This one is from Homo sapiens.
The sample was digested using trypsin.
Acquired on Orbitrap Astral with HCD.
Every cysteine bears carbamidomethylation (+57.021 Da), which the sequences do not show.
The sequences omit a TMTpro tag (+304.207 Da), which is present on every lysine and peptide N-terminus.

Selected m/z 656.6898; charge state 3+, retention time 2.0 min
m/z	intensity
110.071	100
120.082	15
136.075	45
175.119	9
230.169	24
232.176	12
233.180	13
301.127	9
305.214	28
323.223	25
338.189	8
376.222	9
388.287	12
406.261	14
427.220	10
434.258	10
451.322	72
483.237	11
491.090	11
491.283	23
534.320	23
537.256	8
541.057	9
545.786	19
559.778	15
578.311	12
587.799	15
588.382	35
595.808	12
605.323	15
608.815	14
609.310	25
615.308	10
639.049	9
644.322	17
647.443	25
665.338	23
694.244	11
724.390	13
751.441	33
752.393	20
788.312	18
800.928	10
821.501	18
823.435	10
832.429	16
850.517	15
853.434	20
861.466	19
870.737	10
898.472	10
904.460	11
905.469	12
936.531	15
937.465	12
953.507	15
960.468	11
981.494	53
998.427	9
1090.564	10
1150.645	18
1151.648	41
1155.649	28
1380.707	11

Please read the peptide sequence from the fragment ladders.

Converting the precursor at m/z 656.6898 (3+) to neutral mass gives 1967.048 Da.

With water plus a proton (19.018) as the starting point, the y ladder from the C-terminus reads:
y1 451.322: +432.304 = K(+304.21)
y2 588.382: +137.060 = H
y3 751.441: +163.059 = Y
y4 850.517: +99.076 = V
The last y ion falls 1117.54 short of MH+, which corresponds to an unresolved gap

Reading the b ions from the N-terminus, with a proton (1.007) as the start:
b1 434.258: +433.251 = E with the terminal +304.21
b3 605.323: +171.065 = a gap (could be G + N, in either order)
b4 752.393: +147.070 = F
b5 853.434: +101.041 = T
b6 981.494: +128.060 = Q

Across the two ladders, b 981.494 to the complement of y 850.517: 137.05 = H

These singly charged ions give only part of the sequence: E[gap 171.065]FTQHVYHK.

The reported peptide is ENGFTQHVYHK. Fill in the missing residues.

171.065: NG, 171.064 by calculation
Calculated mass 1967.051 Da; observed 1967.048 Da.

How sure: 99%
Fragment ions:
110.071: immonium H
451.322: y1
981.494: b6
136.075: immonium Y
588.382: y2
751.441: y3
305.214: whole tag
609.310: b8^2
853.434: b5
752.393: b4
605.323: b3
559.778: b7^2
120.082: immonium F
953.507: a6
850.517: y4
406.261: a1
1380.707: b9
434.258: b1
376.222: y3^2
537.256: internal HVYH